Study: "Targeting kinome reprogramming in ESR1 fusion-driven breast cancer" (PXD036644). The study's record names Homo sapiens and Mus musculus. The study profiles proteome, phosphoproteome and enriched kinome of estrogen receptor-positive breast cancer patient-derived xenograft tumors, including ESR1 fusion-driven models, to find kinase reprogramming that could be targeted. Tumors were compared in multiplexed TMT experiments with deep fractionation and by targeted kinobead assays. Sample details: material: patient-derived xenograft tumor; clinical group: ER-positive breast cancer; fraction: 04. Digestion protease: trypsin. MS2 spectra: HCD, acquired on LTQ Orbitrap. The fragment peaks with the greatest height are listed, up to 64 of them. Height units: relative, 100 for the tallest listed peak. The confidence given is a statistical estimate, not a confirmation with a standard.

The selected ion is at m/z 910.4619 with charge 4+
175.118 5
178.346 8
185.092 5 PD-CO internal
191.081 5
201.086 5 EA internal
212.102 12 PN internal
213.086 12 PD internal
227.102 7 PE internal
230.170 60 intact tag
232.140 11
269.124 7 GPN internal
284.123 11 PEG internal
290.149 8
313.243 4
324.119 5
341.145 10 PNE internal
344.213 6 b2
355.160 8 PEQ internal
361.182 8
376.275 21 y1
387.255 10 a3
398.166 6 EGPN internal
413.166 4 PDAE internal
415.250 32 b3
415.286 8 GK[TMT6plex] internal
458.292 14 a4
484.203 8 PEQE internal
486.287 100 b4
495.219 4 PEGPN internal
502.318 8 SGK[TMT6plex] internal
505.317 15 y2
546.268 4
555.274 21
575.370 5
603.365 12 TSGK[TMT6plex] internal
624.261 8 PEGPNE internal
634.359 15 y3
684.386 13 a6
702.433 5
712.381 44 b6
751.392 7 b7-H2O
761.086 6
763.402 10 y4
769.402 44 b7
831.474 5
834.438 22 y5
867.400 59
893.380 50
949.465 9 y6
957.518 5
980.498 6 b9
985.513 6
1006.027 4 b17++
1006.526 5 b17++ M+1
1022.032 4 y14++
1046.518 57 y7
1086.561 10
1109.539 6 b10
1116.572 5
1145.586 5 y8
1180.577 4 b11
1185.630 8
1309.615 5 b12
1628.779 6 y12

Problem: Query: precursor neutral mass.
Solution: 3637.818 Da = 4 × (m/z − 1.00728).

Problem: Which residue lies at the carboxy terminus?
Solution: Lysine (K)

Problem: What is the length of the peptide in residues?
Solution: The peptide is 29 residues long.

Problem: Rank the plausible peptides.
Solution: [TMT6plex]-GGAAPEGPNEAEVTSGK[TMT6plex]PEQEVPDAEEEK[TMT6plex] (almost certain)

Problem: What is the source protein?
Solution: Nuclear autoantigenic sperm protein (NASP, P49321, Homo sapiens), residues 215 to 243.

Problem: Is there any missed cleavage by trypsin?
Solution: Missed sites: 0.

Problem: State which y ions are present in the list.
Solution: y1, y2, y3, y4, y5, y6, y7, y8, y12 and y14.